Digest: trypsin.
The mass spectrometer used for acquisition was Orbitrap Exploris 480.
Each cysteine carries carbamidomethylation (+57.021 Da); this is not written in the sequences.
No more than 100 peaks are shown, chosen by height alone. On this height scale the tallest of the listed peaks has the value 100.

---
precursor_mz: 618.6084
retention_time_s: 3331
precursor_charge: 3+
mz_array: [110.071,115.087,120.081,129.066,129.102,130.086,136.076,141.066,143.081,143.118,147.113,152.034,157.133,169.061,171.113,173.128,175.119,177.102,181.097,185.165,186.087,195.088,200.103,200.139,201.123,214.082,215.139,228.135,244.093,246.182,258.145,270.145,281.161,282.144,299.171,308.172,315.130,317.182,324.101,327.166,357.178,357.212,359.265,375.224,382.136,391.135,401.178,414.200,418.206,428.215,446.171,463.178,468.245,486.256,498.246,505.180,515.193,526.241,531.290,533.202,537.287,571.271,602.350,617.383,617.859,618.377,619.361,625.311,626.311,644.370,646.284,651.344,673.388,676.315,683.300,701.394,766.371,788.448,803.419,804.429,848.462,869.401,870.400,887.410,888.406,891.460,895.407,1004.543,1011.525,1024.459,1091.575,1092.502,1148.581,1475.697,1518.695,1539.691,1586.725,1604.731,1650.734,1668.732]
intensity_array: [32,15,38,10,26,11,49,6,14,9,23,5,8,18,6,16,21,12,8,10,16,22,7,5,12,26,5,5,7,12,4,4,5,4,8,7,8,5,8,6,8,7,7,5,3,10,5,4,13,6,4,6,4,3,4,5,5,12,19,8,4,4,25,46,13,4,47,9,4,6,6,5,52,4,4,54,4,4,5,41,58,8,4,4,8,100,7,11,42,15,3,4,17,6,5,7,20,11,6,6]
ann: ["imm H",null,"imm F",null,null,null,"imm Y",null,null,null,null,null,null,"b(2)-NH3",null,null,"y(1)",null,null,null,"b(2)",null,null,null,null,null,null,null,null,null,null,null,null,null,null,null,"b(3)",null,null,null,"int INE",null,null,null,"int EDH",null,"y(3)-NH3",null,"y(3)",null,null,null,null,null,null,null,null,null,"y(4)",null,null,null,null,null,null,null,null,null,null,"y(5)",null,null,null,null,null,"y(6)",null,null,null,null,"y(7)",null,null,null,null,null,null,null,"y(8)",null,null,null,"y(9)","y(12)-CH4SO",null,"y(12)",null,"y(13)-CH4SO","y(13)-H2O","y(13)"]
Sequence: GQEM[+15.9949]EDHYFGIINER [confident]
PTMs: oxidation on M4 | Molecular formula: C79H116N22O28S | Mass error: -0.9 ppm | Neutral mass: 1852.803 Da